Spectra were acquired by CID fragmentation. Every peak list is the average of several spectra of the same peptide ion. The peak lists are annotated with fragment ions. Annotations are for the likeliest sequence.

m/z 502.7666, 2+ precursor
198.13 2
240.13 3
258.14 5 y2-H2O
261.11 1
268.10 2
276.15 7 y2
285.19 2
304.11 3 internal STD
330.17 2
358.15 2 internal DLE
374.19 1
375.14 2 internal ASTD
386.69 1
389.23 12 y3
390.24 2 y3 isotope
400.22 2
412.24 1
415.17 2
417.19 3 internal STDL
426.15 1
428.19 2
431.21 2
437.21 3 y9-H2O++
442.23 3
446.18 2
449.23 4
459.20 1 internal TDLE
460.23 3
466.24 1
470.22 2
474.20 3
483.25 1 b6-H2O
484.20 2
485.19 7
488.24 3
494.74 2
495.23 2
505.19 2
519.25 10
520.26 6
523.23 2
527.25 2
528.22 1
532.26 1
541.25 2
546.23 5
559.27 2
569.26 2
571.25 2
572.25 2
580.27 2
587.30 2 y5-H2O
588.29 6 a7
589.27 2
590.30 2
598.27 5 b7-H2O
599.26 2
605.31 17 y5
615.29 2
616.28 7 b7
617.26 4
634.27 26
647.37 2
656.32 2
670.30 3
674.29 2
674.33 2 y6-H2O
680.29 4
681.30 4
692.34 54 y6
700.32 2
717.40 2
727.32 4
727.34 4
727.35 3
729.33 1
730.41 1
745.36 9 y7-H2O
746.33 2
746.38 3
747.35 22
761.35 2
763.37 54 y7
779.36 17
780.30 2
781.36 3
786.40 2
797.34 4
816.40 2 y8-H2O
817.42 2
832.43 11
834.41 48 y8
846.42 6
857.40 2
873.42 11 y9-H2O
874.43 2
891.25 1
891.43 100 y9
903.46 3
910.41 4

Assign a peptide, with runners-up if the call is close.
LGAASTDLEK
Confidence: 0.99

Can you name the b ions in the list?
b7.

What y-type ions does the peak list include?
y2, y3, y5, y6, y7, y8 and y9.

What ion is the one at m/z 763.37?
m/z 763.37 corresponds to y7, i.e. the last 7 residues (ASTDLEK), charge 1+.

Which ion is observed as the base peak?
m/z 891.43 is labelled y9, which refers to the last 9 residues (GAASTDLEK), charge 1+.